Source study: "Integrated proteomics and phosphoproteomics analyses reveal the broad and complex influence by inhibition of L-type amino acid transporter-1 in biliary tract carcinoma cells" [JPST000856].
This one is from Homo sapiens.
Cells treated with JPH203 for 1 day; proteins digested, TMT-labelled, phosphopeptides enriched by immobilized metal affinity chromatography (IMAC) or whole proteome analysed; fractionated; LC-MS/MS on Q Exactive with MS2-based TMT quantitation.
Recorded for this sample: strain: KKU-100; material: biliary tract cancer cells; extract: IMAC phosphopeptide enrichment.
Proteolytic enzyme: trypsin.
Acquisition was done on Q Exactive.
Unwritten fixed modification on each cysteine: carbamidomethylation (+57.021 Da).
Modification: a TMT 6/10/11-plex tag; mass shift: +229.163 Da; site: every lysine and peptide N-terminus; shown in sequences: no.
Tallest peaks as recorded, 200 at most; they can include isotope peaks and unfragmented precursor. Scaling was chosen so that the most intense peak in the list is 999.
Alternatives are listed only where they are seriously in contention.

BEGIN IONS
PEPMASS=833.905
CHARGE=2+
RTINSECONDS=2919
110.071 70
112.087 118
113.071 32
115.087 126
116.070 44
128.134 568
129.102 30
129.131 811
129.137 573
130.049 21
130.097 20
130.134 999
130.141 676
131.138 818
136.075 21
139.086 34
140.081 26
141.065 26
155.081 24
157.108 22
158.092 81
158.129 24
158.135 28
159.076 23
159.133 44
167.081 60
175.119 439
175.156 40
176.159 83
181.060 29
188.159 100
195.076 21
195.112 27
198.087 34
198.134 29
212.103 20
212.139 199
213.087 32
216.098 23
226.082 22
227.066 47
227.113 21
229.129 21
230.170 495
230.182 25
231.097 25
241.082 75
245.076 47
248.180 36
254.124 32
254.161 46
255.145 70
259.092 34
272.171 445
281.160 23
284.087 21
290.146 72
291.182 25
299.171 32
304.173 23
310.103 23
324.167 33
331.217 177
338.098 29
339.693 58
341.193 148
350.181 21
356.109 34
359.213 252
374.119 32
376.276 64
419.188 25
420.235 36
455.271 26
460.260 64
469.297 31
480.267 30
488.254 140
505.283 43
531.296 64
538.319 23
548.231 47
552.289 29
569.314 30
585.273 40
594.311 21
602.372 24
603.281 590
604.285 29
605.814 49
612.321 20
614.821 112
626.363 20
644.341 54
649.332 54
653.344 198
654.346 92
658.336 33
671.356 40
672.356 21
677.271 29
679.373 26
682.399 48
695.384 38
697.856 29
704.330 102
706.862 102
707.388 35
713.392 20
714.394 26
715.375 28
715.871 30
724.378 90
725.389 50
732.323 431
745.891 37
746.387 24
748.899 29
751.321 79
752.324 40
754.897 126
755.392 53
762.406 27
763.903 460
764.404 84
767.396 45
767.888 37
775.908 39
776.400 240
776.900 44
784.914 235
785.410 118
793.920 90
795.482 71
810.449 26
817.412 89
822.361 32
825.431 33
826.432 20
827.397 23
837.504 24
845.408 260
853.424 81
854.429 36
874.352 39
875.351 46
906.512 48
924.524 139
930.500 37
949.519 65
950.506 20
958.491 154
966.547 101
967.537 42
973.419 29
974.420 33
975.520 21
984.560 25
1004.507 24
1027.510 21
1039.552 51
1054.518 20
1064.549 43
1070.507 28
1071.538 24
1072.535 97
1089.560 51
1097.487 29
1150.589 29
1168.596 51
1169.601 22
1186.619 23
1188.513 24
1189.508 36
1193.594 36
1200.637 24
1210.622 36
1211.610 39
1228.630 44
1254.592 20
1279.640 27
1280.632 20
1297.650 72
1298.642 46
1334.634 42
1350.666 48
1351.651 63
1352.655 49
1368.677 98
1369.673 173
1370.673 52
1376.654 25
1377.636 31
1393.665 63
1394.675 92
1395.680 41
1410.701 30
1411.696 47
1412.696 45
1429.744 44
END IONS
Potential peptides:
1) EEDEILNRS(+79.97)PR (secure, 99%)
Formula: C63[13C]4H113N19[15N]O27P; Explained intensity: 58%; Bond coverage: 10 of 10; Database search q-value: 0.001; Species: Homo sapiens; Precursor neutral mass: 1665.795 Da
Marked peaks:
mz,ion
175.119,y(1)
272.171,y(2)
359.213,b(1)
488.254,b(2)
603.281,b(3)
732.323,b(4)
845.408,b(5)
958.491,b(6)
1072.535,b(7)
1228.630,b(8)
614.821,b(8)(2+)
157.108,y(1)-18
158.092,y(1)-17
254.161,y(2)-18
255.145,y(2)-17
341.193,y(3)-98
837.504,y(7)-98
966.547,y(8)-98
585.273,b(3)-18
827.397,b(5)-18
1054.518,b(7)-18
1210.622,b(8)-18
1211.610,b(8)-17
605.814,b(8)-18(2+)
1297.650,b(9)-98
649.332,b(9)-98(2+)
697.856,b(10)-98(2+)
331.217,a(1)
460.260,a(2)
704.330,a(4)
817.412,a(5)
930.500,a(6)
1200.637,a(8)
784.914,prec-98(2+)
227.066,int ED-18
245.076,int ED
356.109,int EDE-18
374.119,int EDE
112.087,Imm-R-17
230.170,tag ion
128.134,reporter
129.131,reporter
129.137,reporter
130.134,reporter
130.141,reporter
131.138,reporter
604.285,b(3) M+1
785.410,prec-98(2+) M+1